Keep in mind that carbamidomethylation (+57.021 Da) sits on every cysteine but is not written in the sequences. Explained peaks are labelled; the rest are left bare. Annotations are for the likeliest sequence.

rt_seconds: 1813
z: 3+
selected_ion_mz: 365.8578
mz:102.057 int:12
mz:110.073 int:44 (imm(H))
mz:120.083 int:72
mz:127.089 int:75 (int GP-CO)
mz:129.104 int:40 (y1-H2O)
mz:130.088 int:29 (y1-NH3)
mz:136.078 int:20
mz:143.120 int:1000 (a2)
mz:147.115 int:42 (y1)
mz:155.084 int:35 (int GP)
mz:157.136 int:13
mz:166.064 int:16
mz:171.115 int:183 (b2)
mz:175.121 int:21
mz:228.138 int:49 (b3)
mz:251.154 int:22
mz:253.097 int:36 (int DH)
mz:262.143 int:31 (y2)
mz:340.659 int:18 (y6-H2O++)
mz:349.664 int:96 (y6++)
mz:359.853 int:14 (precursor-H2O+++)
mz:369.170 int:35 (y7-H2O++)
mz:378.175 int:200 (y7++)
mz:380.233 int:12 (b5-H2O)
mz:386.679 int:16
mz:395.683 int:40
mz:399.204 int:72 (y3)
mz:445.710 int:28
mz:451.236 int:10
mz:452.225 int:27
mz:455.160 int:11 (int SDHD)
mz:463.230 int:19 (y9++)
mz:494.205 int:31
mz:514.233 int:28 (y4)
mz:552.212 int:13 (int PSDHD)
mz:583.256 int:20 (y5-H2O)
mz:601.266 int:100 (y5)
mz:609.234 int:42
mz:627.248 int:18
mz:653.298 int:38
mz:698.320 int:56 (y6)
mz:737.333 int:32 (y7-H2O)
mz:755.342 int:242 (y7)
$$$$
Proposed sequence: GLGIGPSDHDK [99%]
PTMs: none | Formula: C46H74N14O17 | Precursor error: +14.5 ppm | Matched intensity: 86% | Bonds covered: 9 of 10 | Taxon: Brochothrix thermosphacta | Measured neutral mass: 1094.552 Da | Order not shown by the fragments: G1-L2

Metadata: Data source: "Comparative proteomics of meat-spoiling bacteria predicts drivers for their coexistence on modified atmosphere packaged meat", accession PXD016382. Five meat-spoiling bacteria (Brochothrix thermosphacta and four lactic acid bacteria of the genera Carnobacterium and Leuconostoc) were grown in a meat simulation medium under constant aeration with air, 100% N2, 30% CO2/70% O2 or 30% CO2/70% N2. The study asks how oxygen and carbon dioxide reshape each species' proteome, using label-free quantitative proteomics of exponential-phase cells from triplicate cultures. Sample details: material: bacterial cells; medium: meat simulation medium; time: exponential growth phase. The proteins had been digested by trypsin. Instrument = Q Exactive HF-X; fragmentation = HCD.